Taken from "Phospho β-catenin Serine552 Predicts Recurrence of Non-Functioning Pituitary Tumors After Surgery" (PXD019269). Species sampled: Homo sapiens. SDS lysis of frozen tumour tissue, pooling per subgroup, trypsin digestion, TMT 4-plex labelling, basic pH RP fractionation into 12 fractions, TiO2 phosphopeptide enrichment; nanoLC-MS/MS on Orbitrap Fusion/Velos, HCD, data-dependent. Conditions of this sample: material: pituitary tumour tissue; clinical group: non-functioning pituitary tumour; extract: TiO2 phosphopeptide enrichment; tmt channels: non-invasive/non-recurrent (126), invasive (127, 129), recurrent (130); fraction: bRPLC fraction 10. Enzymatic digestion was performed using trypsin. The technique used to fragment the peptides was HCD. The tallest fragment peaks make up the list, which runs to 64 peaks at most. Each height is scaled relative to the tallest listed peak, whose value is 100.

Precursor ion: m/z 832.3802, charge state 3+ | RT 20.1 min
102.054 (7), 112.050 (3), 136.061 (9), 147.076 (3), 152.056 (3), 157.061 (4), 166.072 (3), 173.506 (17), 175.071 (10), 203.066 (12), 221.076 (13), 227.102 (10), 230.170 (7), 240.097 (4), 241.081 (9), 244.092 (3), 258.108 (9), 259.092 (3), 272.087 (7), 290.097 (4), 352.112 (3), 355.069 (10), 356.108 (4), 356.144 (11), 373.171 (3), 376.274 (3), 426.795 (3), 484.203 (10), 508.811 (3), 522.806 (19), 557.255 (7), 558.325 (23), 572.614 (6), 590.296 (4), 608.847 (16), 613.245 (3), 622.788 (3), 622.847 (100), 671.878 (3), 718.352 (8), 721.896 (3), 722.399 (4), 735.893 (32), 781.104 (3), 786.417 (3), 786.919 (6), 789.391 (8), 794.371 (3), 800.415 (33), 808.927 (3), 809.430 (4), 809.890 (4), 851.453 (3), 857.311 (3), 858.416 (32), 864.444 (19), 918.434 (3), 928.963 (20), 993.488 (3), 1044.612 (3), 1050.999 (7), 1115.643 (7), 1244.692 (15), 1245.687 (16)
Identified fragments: 102.054 [E immonium], 147.076 [internal-SS-CO], 157.061 [internal-SS-H2O], 175.071 [internal-SS], 203.066 [y2-H2O], 221.076 [y2], 227.102 [internal-EP], 230.170 [whole tag], 240.097 [internal-EQ-H2O], 241.081 [internal-EE-H2O], 258.108 [internal-EQ], 259.092 [internal-EE], 290.097 [y3-H2O], 356.144 [internal-EPE], 484.203 [internal-PEEQ], 522.806 [b5²⁺], 558.325 [b6²⁺], 613.245 [internal-PEEQE], 622.847 [b7²⁺], 735.893 [b9²⁺], 800.415 [b10²⁺], 864.444 [b11²⁺], 928.963 [b12²⁺], 993.488 [b13²⁺], 1044.612 [b5], 1050.999 [b14²⁺], 1115.643 [b6], 1244.692 [b7], 1245.687 [b7 13C]
Interpretation: (+229.16)-AK(+229.16)EQEAEPEEQEEDSSSD
How sure: very high, 99%
Calculated monoisotopic mass: 2494.1237 Da | Precursor mass error: -2.0 ppm | Explained intensity: 67% | From protein: Microfibrillar-associated protein 1 (MFAP1, P55081) | Protein's organism: Homo sapiens | Peptide ends: one end was not made by the enzyme